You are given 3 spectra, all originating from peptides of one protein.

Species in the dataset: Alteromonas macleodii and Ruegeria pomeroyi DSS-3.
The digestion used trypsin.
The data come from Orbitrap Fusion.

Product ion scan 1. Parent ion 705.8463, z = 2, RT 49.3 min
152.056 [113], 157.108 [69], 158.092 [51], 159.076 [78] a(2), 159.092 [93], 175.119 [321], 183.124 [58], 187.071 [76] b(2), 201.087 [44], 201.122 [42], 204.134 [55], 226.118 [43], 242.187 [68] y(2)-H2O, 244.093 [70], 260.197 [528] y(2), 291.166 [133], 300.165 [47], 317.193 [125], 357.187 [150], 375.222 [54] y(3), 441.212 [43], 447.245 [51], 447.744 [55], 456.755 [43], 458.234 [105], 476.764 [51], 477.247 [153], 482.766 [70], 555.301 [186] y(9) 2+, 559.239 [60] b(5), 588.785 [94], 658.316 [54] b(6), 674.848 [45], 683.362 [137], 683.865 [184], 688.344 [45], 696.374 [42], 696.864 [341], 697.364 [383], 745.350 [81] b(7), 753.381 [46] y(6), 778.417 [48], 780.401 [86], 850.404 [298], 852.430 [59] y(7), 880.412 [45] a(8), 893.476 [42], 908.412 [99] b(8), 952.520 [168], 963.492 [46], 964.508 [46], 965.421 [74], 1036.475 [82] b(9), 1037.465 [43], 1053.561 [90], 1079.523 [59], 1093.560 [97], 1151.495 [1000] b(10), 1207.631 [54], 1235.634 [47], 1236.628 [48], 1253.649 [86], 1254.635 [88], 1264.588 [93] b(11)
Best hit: GEDTRVSYQDIK, probability 0.99
Probable second peptide in the scan: RAETPPQLAEAAR (2+, m/z 705.38): 175.12 y(1), 317.19 y(3), 357.19 b(3), 458.23 b(4), 780.40 b(7), 952.52 y(9), 1053.56 y(10), 1093.56 b(10), 1235.63 b(12), 1253.65 y(12)

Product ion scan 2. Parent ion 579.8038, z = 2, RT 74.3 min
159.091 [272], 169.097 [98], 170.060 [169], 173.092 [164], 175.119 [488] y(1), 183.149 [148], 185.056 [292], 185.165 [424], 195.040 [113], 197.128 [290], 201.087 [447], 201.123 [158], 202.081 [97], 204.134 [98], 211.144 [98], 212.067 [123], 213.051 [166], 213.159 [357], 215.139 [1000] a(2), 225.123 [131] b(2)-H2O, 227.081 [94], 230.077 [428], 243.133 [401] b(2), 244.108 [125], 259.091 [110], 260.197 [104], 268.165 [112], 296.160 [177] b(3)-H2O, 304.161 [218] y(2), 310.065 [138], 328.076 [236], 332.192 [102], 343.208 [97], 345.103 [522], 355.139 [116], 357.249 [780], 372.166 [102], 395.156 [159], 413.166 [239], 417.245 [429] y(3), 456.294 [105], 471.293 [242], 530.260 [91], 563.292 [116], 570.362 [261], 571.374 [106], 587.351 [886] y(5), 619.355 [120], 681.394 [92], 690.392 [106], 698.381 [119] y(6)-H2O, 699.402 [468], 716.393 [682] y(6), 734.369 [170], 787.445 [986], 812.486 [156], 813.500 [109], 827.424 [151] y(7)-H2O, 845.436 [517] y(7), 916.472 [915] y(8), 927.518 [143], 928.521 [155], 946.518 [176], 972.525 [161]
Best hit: ELAEEGILER, probability 0.99
Probable second peptide in the scan: DNDLEVNPLK (2+, m/z 578.80): 230.08 b(2), 260.20 y(2), 345.10 b(3), 357.25 y(3), 471.29 y(4), 570.36 y(5), 699.40 y(6), 812.49 y(7), 927.52 y(8)

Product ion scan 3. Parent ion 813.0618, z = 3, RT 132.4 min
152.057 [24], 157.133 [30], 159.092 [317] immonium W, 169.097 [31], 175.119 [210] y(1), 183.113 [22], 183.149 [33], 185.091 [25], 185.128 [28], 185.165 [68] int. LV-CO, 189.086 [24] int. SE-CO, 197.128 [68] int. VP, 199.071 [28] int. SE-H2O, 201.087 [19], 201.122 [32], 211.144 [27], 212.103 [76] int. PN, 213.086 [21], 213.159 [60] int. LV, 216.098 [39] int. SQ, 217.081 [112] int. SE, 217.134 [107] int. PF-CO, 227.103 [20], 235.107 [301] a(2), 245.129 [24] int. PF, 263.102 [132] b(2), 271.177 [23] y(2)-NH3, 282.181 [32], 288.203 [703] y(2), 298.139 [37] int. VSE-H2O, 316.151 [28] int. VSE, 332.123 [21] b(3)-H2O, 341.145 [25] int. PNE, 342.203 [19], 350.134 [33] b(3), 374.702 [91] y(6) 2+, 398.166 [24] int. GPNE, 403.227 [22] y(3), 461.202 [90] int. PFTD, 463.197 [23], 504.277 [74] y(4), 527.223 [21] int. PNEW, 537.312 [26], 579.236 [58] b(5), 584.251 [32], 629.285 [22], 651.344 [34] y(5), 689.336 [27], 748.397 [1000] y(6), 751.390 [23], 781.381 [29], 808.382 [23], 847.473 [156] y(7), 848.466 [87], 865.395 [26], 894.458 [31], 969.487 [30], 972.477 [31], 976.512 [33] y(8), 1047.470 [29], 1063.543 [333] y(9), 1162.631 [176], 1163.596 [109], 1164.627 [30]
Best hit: DFSQTGPNEWLVSEVPFTDIR, probability 0.99

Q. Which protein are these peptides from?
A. Histidine utilization repressor (hutC, Q5LRE0, Ruegeria pomeroyi).

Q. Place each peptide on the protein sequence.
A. GEDTRVSYQDIK (2-13), ELAEEGILER (54-63), DFSQTGPNEWLVSEVPFTDIR (158-178).

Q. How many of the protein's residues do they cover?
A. The coverage comes to 43 of 233 residues, or 18%.